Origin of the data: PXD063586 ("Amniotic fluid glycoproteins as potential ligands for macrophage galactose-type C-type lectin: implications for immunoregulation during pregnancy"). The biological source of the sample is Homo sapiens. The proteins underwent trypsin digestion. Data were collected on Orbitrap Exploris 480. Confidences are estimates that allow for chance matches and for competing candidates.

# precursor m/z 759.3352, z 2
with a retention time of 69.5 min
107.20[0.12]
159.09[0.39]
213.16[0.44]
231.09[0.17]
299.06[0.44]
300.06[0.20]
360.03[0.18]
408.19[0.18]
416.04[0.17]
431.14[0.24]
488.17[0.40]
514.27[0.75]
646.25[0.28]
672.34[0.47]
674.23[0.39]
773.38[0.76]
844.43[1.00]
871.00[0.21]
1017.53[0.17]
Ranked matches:
1. (-17.03)-QLGC(+45.99)GWATSAPGNAR (prob. 0.90)
Chemical formula: C63H96N20O20S2; Calculated monoisotopic mass: 1516.6551 Da; Error: +0.5 ppm; From protein: Scavenger receptor cysteine-rich domain-containing protein DMBT1 (DMBT1, Q9UGM3); Taxon: Homo sapiens; Observed mass: 1516.656 Da; Order taken from the database: Q1-C4, S9-A10, P11-R15
Annotated peaks: 159.09 imm W | 431.14 b4+ | 488.17 b5+ | 514.27 y5+ | 646.25 a6+ | 672.34 y7+ | 674.23 b6+ | 773.38 y8+ | 844.43 y9+